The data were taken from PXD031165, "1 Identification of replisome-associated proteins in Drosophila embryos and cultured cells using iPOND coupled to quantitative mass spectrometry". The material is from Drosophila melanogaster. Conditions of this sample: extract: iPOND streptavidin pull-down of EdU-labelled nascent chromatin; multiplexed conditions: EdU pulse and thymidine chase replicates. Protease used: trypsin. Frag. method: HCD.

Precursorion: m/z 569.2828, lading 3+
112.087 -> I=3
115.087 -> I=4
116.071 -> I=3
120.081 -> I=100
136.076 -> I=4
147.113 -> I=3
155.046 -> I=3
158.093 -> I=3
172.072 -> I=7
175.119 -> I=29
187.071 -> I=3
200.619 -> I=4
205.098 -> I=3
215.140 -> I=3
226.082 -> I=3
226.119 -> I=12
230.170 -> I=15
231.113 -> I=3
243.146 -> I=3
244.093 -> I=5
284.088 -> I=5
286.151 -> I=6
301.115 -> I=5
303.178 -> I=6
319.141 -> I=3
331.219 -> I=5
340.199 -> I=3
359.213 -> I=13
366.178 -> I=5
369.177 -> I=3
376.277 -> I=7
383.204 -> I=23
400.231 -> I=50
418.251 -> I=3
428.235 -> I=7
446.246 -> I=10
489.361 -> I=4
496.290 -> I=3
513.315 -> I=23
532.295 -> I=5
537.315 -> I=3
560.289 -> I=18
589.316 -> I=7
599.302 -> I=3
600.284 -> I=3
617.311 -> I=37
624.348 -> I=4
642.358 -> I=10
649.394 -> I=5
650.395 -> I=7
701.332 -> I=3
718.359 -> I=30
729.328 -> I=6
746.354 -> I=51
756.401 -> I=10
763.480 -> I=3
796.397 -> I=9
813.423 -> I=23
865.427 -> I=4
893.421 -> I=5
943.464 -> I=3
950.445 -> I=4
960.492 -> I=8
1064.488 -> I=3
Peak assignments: {"y1 +R": 175.119, "y2 +Q": 303.178, "y3 +P": 400.231, "y3++": 200.619, "y4 +L": 513.315, "y5 +E": 642.358, "y6 +N": 756.401, "y7 +G": 813.423, "y8 +F": 960.492, "b1 +(tmt)-E": 359.213, "b2 +S": 446.246, "b3 +N": 560.289, "b4 +G": 617.311, "b5 +E": 746.354, "b6 +F": 893.421, "b7 +G": 950.445, "b8 +N": 1064.488, "y1-NH3": 158.093, "y2-NH3": 286.151, "y3-NH3": 383.204, "y4-NH3": 496.290, "y5-H2O": 624.348, "y7-NH3": 796.397, "y8-NH3": 943.464, "b2-H2O": 428.235, "b4-H2O": 599.302, "b4-NH3": 600.284, "b5-NH3": 729.328, "a1": 331.219, "a2": 418.251, "a3": 532.295, "a4": 589.316, "a5": 718.359, "a6": 865.427, "internal NG": 172.072, "internal GE": 187.071, "internal FG": 205.098, "internal NE-H2O": 226.082, "internal PQ": 226.119, "internal NE": 244.093, "internal NGE": 301.115, "internal FGN": 319.141, "immonium R-NH3": 112.087, "immonium F": 120.081, "whole tag": 230.170}
Putative peptide: (tmt)-ESNGEFGNELPQR (confidence 0.99)
Mods: a TMT 6/10/11-plex tag on the N-terminus
Chemical formula: C69[13C]4H113N20[15N]O26
Mass error: -0.3 ppm
Share of listed intensity explained: 89%
Bond coverage: 12 of 12
Observed mass: 1704.827 Da